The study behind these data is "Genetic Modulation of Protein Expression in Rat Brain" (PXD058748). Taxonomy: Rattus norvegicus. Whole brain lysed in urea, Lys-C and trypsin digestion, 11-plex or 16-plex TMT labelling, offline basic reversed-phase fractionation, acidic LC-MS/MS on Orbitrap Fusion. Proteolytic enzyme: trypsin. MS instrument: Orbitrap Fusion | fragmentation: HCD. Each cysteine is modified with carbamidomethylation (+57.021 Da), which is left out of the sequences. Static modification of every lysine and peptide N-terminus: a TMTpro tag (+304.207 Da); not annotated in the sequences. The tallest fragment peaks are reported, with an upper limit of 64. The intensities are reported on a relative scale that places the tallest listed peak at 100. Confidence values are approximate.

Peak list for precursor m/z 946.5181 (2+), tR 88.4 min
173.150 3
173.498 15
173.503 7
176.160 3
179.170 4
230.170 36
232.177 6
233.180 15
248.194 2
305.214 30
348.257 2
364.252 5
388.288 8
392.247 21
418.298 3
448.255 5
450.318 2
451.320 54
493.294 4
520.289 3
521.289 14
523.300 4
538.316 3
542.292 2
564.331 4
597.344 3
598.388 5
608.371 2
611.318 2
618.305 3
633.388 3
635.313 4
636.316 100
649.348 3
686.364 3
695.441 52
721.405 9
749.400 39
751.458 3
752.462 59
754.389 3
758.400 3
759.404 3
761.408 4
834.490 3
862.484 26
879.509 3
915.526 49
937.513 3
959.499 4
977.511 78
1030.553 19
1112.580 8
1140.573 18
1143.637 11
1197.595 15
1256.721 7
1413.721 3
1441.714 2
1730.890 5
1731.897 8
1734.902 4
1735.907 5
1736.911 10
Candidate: SEDILDYGPFK (prob. 0.99)
Mods: only the fixed ones | Formula: C75[13C]14H136N14[15N]4O26 | Precursor mass error: -0.4 ppm | Matched intensity: 76% | Bonds covered: 10 of 10 | From protein: Dolichyl-diphosphooligosaccharide--protein glycosyltransferase subunit 1 (Rpn1, P07153) | Position in protein: 192-202 | Taxon: Rattus norvegicus | Residues the ladder does not order: none
Peak labels: 636.316 b3+, 977.511 b6+, 752.462 y4+, 451.320 y1+, 695.441 y3+, 915.526 y5+, 749.400 b4+, 305.214 whole tag, 862.484 b5+, 392.247 b1+, 1030.553 y6+, 1140.573 b7+, 1197.595 b8+, 521.289 b2+, 1143.637 y7+, 721.405 a4+, 1112.580 a7+, 1256.721 y8+, 598.388 y2+, 364.252 a1+, 493.294 a2+, 959.499 b6-H2O+, 618.305 b3-H2O+, 834.490 a5+, 1413.721 a10+, 937.513 precursor-H2O++, 1441.714 b10+